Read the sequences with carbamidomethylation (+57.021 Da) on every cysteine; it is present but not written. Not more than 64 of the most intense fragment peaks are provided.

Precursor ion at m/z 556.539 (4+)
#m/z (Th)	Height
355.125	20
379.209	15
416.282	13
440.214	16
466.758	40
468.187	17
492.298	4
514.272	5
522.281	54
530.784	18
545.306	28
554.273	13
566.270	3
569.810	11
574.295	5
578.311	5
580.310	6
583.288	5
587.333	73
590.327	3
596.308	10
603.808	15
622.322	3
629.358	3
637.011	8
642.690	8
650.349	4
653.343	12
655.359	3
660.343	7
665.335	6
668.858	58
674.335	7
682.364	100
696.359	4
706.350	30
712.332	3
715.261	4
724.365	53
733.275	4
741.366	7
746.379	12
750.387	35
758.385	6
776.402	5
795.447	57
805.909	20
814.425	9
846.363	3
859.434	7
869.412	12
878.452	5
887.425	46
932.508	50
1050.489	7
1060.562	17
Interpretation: (pyro)-QGEGLKQYYLQHIHELQR
Confidence: very strong, 99%
Explained intensity: 80% | Bonds covered: 12 of 17 | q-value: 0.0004 | Protein's organism: Arabidopsis thaliana | Order not shown by the fragments: Q1-E3, E15-R18
Fragment annotation: y4 at 545.306, y5 at 682.364, y6 at 795.447, y7 at 932.508, y7^2+ at 466.758, y8 at 1060.562, y8^2+ at 530.784, y9^2+ at 587.333, y10^2+ at 668.858, y11^2+ at 750.387, y12^2+ at 814.425, y13^2+ at 878.452, y15^3+ at 642.690, b4 at 355.125, b6 at 596.308, b7 at 724.365, b8 at 887.425, b9 at 1050.489, y5-17 at 665.335, y8-17^2+ at 522.281, y10-17^2+ at 660.343, y12-17^2+ at 805.909, b7-18 at 706.350, b8-18 at 869.412, a8 at 859.434, int. LQH at 379.209, int. KQYY at 583.288

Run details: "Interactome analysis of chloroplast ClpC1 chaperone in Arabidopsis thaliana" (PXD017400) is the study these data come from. This sample is of Arabidopsis thaliana origin. Conditions of this sample: material: rosette leaf, StrepTactin affinity eluate. Proteolysis was carried out with trypsin. Data acquired on Q Exactive.